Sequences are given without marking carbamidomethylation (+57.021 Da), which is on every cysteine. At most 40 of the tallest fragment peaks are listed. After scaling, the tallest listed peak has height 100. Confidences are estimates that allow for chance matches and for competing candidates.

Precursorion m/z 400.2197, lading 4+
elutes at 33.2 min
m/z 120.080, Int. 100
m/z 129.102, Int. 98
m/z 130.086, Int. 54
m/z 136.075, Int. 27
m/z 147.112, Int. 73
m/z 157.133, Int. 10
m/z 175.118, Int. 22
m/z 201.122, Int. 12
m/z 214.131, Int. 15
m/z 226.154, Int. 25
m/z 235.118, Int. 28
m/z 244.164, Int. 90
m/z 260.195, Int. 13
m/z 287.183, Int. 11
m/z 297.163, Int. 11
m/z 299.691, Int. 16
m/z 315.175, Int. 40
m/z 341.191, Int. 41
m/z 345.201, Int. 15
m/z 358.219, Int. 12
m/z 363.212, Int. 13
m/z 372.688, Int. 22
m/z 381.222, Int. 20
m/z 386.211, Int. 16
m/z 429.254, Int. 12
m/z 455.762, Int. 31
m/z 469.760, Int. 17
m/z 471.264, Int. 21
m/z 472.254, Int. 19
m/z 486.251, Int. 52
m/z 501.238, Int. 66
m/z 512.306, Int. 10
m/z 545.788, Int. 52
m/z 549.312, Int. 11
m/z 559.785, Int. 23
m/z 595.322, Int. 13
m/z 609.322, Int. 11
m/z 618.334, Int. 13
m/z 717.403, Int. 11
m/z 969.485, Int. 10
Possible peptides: {"RGTADSRINFVHPK": "99%"}
PTMs: none | Chemical formula: C69H112N24O20 | Precursor error: +0.8 ppm | Backbone bonds with an ion: 10 of 13
Peak assignments:
m/z 120.080, Int. 100 (Imm-F)
m/z 129.102, Int. 98 (y1-H2O)
m/z 130.086, Int. 54 (y1-NH3)
m/z 136.075, Int. 27 (?)
m/z 147.112, Int. 73 (y1)
m/z 157.133, Int. 10 (?)
m/z 175.118, Int. 22 (?)
m/z 201.122, Int. 12 (?)
m/z 214.131, Int. 15 (b2)
m/z 226.154, Int. 25 (y2-H2O)
m/z 235.118, Int. 28 (int(HP))
m/z 244.164, Int. 90 (y2)
m/z 260.195, Int. 13 (?)
m/z 287.183, Int. 11 (a3)
m/z 297.163, Int. 11 (b3-H2O)
m/z 299.691, Int. 16 (?)
m/z 315.175, Int. 40 (b3)
m/z 341.191, Int. 41 (?)
m/z 345.201, Int. 15 (?)
m/z 358.219, Int. 12 (a4)
m/z 363.212, Int. 13 (y3-H2O)
m/z 372.688, Int. 22 (b7++)
m/z 381.222, Int. 20 (y3)
m/z 386.211, Int. 16 (b4)
m/z 429.254, Int. 12 (?)
m/z 455.762, Int. 31 (?)
m/z 469.760, Int. 17 (?)
m/z 471.264, Int. 21 (int(SRIN))
m/z 472.254, Int. 19 (?)
m/z 486.251, Int. 52 (b9++)
m/z 501.238, Int. 66 (b5)
m/z 512.306, Int. 10 (?)
m/z 545.788, Int. 52 (?)
m/z 549.312, Int. 11 (y9++)
m/z 559.785, Int. 23 (b10++)
m/z 595.322, Int. 13 (?)
m/z 609.322, Int. 11 (b11++)
m/z 618.334, Int. 13 (?)
m/z 717.403, Int. 11 (?)
m/z 969.485, Int. 10 (?)

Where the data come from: Experimental condition: organism: Homo sapiens; material: dental calculus (archaeological). The enzyme used for digestion was trypsin. The instrument in this experiment was Q Exactive Plus; ions were fragmented by HCD.